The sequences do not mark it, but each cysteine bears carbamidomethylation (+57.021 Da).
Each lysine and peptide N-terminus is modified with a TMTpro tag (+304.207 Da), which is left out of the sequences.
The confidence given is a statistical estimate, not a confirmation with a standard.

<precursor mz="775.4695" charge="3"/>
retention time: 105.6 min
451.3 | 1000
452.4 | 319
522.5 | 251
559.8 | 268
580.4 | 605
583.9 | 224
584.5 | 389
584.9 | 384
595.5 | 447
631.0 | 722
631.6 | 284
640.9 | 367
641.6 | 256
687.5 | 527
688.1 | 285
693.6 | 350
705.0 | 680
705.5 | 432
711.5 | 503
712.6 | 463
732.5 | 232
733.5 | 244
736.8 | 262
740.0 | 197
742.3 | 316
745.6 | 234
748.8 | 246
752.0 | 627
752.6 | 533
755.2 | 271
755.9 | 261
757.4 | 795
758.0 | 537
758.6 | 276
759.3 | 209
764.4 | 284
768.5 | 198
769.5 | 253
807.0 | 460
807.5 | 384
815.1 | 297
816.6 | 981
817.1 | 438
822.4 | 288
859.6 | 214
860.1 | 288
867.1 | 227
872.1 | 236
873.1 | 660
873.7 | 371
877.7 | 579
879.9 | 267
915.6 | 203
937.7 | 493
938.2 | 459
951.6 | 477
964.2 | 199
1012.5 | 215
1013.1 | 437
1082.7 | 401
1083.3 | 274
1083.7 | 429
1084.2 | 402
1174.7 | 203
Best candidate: KVNPAAALEELEK - 99%
Modifications: only the fixed ones | Formula: C86[13C]21H181N19[15N]6O30 | Calculated monoisotopic mass: 2323.3933 Da | Precursor mass error: -2.8 ppm | Explained intensity: 33% | Bonds covered: 8 of 12 | From protein: U3 small nucleolar RNA-associated protein 14 homolog A (UTP14A, Q9BVJ6) | Observed mass: 2323.387 Da
Ions assigned: 451.3 -> y1, 580.4 -> y2, 693.6 -> y3, 822.4 -> y4, 951.6 -> y5, 688.1 -> y10²⁺, 595.5 -> b6²⁺, 631.0 -> b7²⁺, 687.5 -> b8²⁺, 752.0 -> b9²⁺, 816.6 -> b10²⁺, 873.1 -> b11²⁺, 937.7 -> b12²⁺, 769.5 -> parent-H2O³⁺, 452.4 -> y1 isotope

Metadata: Species: Homo sapiens. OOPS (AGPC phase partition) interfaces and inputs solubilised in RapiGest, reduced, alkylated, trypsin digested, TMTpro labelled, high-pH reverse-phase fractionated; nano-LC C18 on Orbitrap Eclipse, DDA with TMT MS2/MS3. The digest was prepared with trypsin. Fragmentation was done with CID. The fragment scans are low resolution (about ±0.5 m/z).